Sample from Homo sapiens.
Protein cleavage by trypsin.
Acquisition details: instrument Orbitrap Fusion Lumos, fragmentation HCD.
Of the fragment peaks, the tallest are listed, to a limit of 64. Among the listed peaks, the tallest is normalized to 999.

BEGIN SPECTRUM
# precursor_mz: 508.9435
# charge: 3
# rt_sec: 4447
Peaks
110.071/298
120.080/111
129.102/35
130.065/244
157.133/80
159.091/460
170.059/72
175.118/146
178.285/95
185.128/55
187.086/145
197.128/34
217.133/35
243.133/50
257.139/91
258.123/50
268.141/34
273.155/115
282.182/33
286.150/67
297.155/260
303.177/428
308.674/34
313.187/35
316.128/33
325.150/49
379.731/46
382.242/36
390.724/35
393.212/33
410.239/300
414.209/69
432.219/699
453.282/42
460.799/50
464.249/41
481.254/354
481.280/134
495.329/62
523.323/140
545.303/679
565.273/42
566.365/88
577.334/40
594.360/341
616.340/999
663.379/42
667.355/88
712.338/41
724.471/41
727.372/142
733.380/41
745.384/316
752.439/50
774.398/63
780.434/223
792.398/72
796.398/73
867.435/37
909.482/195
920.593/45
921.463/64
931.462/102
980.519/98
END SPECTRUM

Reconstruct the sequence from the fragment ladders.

The precursor's neutral mass is 1523.809 Da, given m/z 508.9435 and charge 3+.

With water plus a proton (19.018) as the starting point, the y ladder from the C-terminus reads:
y1 175.118: +156.100 = R
y2 303.177: +128.059 = Q
y3 432.219: +129.042 = E
y4 545.303: +113.084 = L/I
y5 616.340: +71.037 = A
y6 745.384: +129.044 = E
y7 931.462: +186.078 = W
Difference between MH+ and the last y ion: 593.35 = unidentified residues

b-ion series, N-terminus onward, starting at 1.007 (a proton):
b? 282.182: +281.175 = unidentified residues
b? 410.239: +128.057 = Q
b? 523.323: +113.084 = L/I
b? 594.360: +71.037 = A
b? 780.434: +186.074 = W
b? 909.482: +129.048 = E
b? 980.519: +71.037 = A

Combined: <gap 281.175>QLAWEALEQR. These steps give only the mass of each gap. L stands for leucine or isoleucine, which have the same mass.

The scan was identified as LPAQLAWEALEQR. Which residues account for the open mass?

Gap 281.175 -> LPA (281.174)
The peptide's calculated mass is 1523.810 Da.

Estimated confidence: high, 99%
Annotated peaks: 157.133 -> internal LA-CO; 159.091 -> Imm-W; 175.118 -> y1; 185.128 -> internal LA; 243.133 -> internal LE; 258.123 -> internal AW; 273.155 -> y4²⁺; 282.182 -> b3; 286.150 -> y2-NH3; 297.155 -> internal PAQ; 303.177 -> y2; 308.674 -> y5²⁺; 313.187 -> internal AQL; 316.128 -> internal WE; 382.242 -> a4; 393.212 -> b4-NH3; 410.239 -> b4; 414.209 -> y3-H2O; 432.219 -> y3; 495.329 -> a5; 523.323 -> b5; 545.303 -> y4; 566.365 -> a6; 577.334 -> b6-NH3; 594.360 -> b6; 616.340 -> y5; 667.355 -> internal PAQLAW; 727.372 -> y6-H2O; 745.384 -> y6; 752.439 -> a7; 780.434 -> b7; 909.482 -> b8; 931.462 -> y7; 980.519 -> b9